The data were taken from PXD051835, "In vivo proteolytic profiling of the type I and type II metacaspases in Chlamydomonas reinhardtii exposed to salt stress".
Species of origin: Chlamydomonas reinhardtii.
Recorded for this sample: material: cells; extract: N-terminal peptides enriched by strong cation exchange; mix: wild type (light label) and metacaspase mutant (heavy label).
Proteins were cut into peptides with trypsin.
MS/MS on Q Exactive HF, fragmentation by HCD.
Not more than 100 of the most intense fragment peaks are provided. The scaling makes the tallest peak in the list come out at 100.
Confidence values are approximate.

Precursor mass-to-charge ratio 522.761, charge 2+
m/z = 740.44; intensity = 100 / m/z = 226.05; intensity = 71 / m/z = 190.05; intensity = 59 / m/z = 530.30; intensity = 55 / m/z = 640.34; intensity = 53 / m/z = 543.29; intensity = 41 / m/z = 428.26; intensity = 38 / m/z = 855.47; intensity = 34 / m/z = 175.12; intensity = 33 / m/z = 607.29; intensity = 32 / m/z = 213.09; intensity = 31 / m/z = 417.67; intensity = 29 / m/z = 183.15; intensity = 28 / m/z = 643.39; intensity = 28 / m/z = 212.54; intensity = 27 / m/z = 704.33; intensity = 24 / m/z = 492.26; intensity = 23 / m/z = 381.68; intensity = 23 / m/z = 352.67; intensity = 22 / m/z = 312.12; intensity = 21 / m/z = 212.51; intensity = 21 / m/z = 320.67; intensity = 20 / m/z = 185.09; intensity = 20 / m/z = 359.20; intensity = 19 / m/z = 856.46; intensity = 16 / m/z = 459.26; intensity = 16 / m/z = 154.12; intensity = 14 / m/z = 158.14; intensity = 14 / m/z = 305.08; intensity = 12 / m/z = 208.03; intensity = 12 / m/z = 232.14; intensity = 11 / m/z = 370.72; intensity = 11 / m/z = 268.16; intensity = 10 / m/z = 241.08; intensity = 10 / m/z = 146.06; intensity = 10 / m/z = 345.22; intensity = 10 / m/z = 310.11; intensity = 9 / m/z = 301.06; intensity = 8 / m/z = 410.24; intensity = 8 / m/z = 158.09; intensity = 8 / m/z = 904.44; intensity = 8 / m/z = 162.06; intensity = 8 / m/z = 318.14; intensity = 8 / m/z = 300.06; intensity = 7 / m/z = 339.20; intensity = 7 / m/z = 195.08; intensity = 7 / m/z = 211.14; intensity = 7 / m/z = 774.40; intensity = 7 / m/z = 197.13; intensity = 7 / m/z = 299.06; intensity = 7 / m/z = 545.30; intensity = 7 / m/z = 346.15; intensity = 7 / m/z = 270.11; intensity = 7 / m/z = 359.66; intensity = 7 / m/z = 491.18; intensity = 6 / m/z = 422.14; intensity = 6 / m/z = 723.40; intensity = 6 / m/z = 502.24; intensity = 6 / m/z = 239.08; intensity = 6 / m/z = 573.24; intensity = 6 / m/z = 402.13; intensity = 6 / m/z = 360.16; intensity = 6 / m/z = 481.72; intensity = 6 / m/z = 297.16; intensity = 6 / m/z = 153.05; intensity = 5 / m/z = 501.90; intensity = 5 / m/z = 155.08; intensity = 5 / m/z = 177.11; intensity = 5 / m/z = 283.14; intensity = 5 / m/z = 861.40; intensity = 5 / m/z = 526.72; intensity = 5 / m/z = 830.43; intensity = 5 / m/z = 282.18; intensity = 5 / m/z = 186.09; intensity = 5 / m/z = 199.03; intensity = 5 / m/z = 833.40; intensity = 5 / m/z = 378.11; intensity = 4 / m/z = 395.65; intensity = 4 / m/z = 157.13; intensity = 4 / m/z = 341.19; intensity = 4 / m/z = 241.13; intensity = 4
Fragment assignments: 175.12 = y1 +R | 232.14 = y2 +G | 345.22 = y3 +L | 459.26 = y4 +N | 530.30 = y5 +A | 643.39 = y6 +I | 740.44 = y7 +P | 370.72 = y7++ | 855.47 = y8 +D | 190.05 = b1 +[+42.0106]-M[+15.9949] | 305.08 = b2 +D | 402.13 = b3 +P | 158.09 = y1-NH3 | 723.40 = y7-NH3 | 241.08 = b2-CH4SO | 162.06 = a1 | 282.18 = int PIA
Top hit: [+42.0106]-M[+15.9949]DPIANLGR - 99%
Modified residues: acetylation on the N-terminus and oxidation on M1
Explained intensity: 32%
Bonds covered: 8 of 8
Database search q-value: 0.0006
Protein match: ENT domain-containing protein (CHLRE_07g328050v5, A0A2K3DJN9)
Taxon: Chlamydomonas reinhardtii
Neutral mass: 1043.507 Da